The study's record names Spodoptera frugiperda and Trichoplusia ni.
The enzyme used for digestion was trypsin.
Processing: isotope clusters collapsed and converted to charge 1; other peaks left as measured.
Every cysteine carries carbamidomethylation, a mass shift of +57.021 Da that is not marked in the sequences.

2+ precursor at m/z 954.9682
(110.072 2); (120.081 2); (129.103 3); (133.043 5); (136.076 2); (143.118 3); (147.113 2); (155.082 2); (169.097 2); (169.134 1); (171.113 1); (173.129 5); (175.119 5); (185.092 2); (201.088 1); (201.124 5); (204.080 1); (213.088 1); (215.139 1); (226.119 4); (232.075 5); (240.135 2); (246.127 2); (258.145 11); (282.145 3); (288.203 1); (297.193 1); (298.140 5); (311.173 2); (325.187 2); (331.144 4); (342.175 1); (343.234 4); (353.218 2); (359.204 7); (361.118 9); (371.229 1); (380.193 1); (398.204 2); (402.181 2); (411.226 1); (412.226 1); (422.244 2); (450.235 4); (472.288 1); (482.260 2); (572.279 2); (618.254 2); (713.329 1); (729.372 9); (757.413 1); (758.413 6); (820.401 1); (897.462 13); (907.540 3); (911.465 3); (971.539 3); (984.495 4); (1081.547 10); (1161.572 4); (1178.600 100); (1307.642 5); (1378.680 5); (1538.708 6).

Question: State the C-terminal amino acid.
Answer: That is arginine (R).

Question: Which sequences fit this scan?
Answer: SIGICAEPPSPAPCLPSR, 99%

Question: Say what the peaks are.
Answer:
* 133.043 = immonium C(cam)
* 143.118 = int. IG-CO
* 169.097 = int. PA
* 171.113 = int. IG
* 173.129 = a2
* 175.119 = y1
* 185.092 = int. PS
* 201.088 = int. AE
* 201.124 = b2
* 204.080 = int. CA-CO
* 232.075 = int. CA
* 240.135 = b3-H2O
* 258.145 = b3
* 282.145 = int. PPS
* 298.140 = int. AEP
* 331.144 = int. GIC
* 342.175 = y3-NH3
* 343.234 = a4
* 353.218 = b4-H2O
* 359.204 = y3
* 361.118 = int. CAE
* 371.229 = b4
* 402.181 = int. GICA
* 450.235 = int. PPSPA
* 472.288 = y4
* 713.329 = b7-H2O
* 729.372 = y6
* 897.462 = y8
* 984.495 = y9
* 1081.547 = y10
* 1161.572 = y11-NH3
* 1178.600 = y11
* 1307.642 = y12
* 1378.680 = y13
* 1538.708 = y14

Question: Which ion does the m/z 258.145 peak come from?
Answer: The identity of the m/z 258.145 peak is b3: the first 3 residues (SIG), charge 1+.

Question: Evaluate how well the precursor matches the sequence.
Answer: A theoretical m/z of 954.9690 puts the error at -0.8 ppm.